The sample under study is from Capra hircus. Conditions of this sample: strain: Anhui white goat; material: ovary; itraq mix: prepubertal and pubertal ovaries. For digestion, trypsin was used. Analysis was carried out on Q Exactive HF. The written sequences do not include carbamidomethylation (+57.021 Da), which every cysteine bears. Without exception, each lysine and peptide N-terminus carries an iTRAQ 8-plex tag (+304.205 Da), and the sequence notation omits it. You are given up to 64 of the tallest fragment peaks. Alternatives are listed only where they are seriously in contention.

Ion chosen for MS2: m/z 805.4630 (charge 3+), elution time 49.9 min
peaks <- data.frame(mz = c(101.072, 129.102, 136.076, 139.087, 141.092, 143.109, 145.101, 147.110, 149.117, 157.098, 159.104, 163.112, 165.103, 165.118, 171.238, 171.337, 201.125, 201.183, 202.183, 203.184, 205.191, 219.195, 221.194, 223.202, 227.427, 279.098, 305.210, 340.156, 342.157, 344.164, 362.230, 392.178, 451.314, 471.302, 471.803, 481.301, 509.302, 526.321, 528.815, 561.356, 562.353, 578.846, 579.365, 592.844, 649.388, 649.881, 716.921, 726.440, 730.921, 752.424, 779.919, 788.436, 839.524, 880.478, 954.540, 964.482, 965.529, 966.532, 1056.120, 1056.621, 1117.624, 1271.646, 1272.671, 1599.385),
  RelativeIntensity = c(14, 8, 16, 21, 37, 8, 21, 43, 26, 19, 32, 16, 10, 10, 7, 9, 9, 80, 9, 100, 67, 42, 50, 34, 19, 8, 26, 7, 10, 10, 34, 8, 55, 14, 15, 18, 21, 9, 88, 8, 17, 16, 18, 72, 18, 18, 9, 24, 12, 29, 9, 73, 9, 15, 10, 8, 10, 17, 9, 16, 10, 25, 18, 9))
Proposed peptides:
1) GFKDQIYDIFQK	99%
PTMs: only the fixed ones
Elemental formula: C92[13C]21H176N25[15N]3O29
Monoisotopic mass: 2413.3774 Da
Intensity explained: 39%
Bonds covered: 11 of 11
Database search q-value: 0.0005
Protein: RNA helicase (EIF4A1, A0A452FLQ8)
Position in protein: 191-202
Peak identities: {"101.072": "Q immonium", "136.076": "Y immonium", "305.210": "tag ion", "362.230": "b1", "392.178": "int(IYD)", "451.314": "y1", "471.302": "b3^2", "471.803": "b3^2 13C", "481.301": "a2", "509.302": "b2", "528.815": "b4^2", "562.353": "y2-NH3", "579.365": "y2", "592.844": "b5^2", "649.388": "b6^2", "726.440": "y3", "730.921": "b7^2", "779.919": "b8-NH3^2", "788.436": "b8^2", "839.524": "y4", "954.540": "y5", "1056.621": "b4", "1117.624": "y6"}